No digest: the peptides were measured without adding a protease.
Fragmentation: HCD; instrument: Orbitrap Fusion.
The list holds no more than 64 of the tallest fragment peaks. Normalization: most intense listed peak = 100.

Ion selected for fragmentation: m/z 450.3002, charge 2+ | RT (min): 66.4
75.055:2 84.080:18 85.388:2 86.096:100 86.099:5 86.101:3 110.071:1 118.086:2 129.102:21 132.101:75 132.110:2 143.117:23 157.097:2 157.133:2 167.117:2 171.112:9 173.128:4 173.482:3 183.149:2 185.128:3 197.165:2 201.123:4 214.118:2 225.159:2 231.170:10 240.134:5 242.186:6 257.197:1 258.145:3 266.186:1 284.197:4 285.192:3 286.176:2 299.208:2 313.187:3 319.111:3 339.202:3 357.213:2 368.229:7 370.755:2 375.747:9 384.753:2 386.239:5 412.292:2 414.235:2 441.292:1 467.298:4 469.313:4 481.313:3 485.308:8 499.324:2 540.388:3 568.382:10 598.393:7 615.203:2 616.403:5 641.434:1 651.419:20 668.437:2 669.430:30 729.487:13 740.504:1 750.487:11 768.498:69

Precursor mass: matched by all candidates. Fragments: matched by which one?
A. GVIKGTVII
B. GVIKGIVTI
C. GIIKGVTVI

The answer is GIIKGVTVI, option C.

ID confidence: 99%
Labelled peaks: immonium K-NH3 84.080, immonium L/I 86.096, GV-CO internal 129.102, y1 132.101, a2 143.117, GV internal 157.097, b2 171.112, VT-CO internal 173.128, VT internal 201.123, y2 231.170, GVT-H2O internal 240.134, IK internal 242.186, GVT internal 258.145, b3-H2O 266.186, b3 284.197, KGV internal 285.192, IKG internal 299.208, GVTV internal 357.213, b8-H2O²⁺ 375.747, b8²⁺ 384.753, KGVT internal 386.239, b4 412.292, prec-H2O²⁺ 441.292, b5 469.313, a6 540.388, b6 568.382, y6-H2O 598.393, y6 616.403, a7 641.434, b7-H2O 651.419, b7 669.430, y7 729.487, a8 740.504, b8-H2O 750.487, b8 768.498